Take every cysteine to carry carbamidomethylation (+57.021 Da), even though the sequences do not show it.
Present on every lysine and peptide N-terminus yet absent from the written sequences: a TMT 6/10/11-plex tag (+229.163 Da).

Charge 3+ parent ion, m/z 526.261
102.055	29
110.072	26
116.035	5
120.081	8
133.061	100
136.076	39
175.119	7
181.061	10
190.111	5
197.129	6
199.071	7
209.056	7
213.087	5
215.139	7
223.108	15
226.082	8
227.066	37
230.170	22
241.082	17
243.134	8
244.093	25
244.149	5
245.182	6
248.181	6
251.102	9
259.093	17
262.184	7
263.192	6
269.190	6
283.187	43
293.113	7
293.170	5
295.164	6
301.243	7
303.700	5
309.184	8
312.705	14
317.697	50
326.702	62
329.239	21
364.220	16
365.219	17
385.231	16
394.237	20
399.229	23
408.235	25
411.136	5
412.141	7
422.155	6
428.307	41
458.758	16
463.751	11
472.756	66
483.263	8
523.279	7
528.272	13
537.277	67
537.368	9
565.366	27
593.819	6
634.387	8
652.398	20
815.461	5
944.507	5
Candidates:
* VVHSYEELEEN, secure, 99%
Residues the ladder does not order: none
Annotation: 102.055 is immonium E | 110.072 is immonium H | 116.035 is y1-NH3 | 133.061 is y1 | 136.076 is immonium Y | 215.139 is internal EL-CO | 223.108 is internal SY-CO | 230.170 is intact tag | 241.082 is internal EE-H2O | 243.134 is internal EL | 244.093 is y2-H2O | 251.102 is internal SY | 259.093 is internal EE | 283.187 is b3 2+ | 293.113 is internal YE | 301.243 is a1 | 317.697 is b4-H2O 2+ | 326.702 is b4 2+ | 329.239 is b1 | 399.229 is b5-H2O 2+ | 408.235 is b5 2+ | 422.155 is internal YEE | 428.307 is b2 | 463.751 is b6-H2O 2+ | 472.756 is b6 2+ | 528.272 is b7-H2O 2+ | 537.277 is b7 2+ | 537.368 is a3 | 565.366 is b3 | 593.819 is b8 2+ | 634.387 is b4-H2O | 652.398 is b4 | 815.461 is b5 | 944.507 is b6

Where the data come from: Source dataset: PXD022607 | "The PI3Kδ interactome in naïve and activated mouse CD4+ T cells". The sample under study is from Mus musculus. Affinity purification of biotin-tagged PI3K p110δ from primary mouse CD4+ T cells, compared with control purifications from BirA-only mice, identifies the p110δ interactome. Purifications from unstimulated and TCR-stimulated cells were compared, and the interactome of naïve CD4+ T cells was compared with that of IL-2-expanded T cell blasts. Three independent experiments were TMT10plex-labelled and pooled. Recorded for this sample: material: CD4+ T cell blasts; extract: streptavidin affinity purification; mixed: p110δ-AviTag vs control pull-down, unstimulated vs TCR-stimulated. Digestion enzyme: trypsin. Peptides were fragmented with HCD and the spectra were recorded on Q Exactive Plus.